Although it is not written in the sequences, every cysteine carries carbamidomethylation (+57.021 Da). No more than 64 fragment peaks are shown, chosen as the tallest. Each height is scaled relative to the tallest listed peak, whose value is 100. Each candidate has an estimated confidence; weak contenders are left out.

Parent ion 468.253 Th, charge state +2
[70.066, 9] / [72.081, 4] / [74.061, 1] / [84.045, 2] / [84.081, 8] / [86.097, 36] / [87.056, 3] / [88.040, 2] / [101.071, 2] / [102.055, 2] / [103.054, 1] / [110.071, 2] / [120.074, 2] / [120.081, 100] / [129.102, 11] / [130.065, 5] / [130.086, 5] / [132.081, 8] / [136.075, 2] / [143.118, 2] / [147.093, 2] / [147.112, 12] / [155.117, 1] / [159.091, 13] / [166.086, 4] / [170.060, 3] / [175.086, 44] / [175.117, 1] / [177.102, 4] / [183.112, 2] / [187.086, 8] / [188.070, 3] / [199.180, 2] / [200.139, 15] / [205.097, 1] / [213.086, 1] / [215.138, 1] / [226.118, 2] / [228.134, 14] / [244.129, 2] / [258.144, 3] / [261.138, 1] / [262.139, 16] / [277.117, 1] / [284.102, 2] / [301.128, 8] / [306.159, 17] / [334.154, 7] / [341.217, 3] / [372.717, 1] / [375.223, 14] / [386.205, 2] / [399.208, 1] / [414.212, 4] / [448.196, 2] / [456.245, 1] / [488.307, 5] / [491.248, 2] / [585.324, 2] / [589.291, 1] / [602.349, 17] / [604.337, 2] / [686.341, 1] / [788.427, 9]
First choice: FWNILDK, probability 99%
Mods: none
Calculated monoisotopic mass: 934.4913 Da
Bond coverage: 6 of 6
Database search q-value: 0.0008
Neutral mass: 934.491 Da
Matched peaks:
[70.066, 9] [none] / [72.081, 4] [none] / [74.061, 1] [none] / [84.045, 2] [none] / [84.081, 8] [Imm-K-NH3] / [86.097, 36] [Imm-L/I] / [87.056, 3] [Imm-N] / [88.040, 2] [Imm-D] / [101.071, 2] [none] / [102.055, 2] [none] / [103.054, 1] [none] / [110.071, 2] [none] / [120.074, 2] [none] / [120.081, 100] [Imm-F] / [129.102, 11] [y1-H2O] / [130.065, 5] [none] / [130.086, 5] [y1-NH3] / [132.081, 8] [none] / [136.075, 2] [none] / [143.118, 2] [none] / [147.093, 2] [none] / [147.112, 12] [y1] / [155.117, 1] [none] / [159.091, 13] [Imm-W] / [166.086, 4] [none] / [170.060, 3] [none] / [175.086, 44] [none] / [175.117, 1] [none] / [177.102, 4] [none] / [183.112, 2] [none] / [187.086, 8] [none] / [188.070, 3] [none] / [199.180, 2] [none] / [200.139, 15] [int NI-CO] / [205.097, 1] [none] / [213.086, 1] [none] / [215.138, 1] [none] / [226.118, 2] [none] / [228.134, 14] [int NI] / [244.129, 2] [y2-H2O] / [258.144, 3] [none] / [261.138, 1] [none] / [262.139, 16] [y2] / [277.117, 1] [none] / [284.102, 2] [none] / [301.128, 8] [int WN] / [306.159, 17] [a2] / [334.154, 7] [b2] / [341.217, 3] [int NIL] / [372.717, 1] [none] / [375.223, 14] [y3] / [386.205, 2] [y6-NH3²⁺] / [399.208, 1] [none] / [414.212, 4] [int WNI] / [448.196, 2] [b3] / [456.245, 1] [int NILD] / [488.307, 5] [y4] / [491.248, 2] [none] / [585.324, 2] [y5-NH3] / [589.291, 1] [none] / [602.349, 17] [y5] / [604.337, 2] [none] / [686.341, 1] [none] / [788.427, 9] [y6]

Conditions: Experimental condition: genotype: wild type; material: liver. Enzymatic digestion was performed using trypsin. Fragmentation method: HCD.